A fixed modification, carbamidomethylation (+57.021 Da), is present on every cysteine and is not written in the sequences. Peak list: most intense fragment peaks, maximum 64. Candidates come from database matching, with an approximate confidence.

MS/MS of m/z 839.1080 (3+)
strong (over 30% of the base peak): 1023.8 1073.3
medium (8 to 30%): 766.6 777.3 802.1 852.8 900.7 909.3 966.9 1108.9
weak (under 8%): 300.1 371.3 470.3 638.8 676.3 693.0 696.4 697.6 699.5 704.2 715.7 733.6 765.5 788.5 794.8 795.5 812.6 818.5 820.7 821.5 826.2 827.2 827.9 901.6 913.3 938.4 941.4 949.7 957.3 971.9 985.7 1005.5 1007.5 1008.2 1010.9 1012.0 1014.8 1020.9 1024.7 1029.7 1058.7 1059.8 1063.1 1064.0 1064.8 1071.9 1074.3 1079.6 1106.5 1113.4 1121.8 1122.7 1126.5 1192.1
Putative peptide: ADLAVNDLTAFNQLADAAKAQLNK
Certainty: 99%
Modified residues: none
Explained intensity: 61%
Source protein: Large ribosomal subunit protein bL20 (rplT, P55873)
Species: Bacillus subtilis
Observed mass: 2514.302 Da
Specificity: one end was not made by the enzyme
Order not fixed by the main ion series: A1-D2, N12-A20, Q21-K24
Peak labels:
  300.1 b(3)
  371.3 b(4)
  470.3 b(5)
  693.0 y(13)++
  766.6 y(14)++
  777.3 y(22)+++
  802.1 y(15)++
  852.8 y(16)++
  909.3 y(17)++
  966.9 y(18)++
  1007.5 b(20)++
  1023.8 y(19)++
  1073.3 y(20)++
  1108.9 y(21)++

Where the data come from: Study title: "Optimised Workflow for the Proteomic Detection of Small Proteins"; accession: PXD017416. The specimen is from Bacillus subtilis subsp. subtilis str. 168. Experimental condition: strain: 168 trp+; material: cells (intracellular proteins); extract: Arg-C digest; method: LTQ Orbitrap Elite, CID. These are CID spectra. Low-resolution MS/MS; allow 0.5 m/z on fragment masses.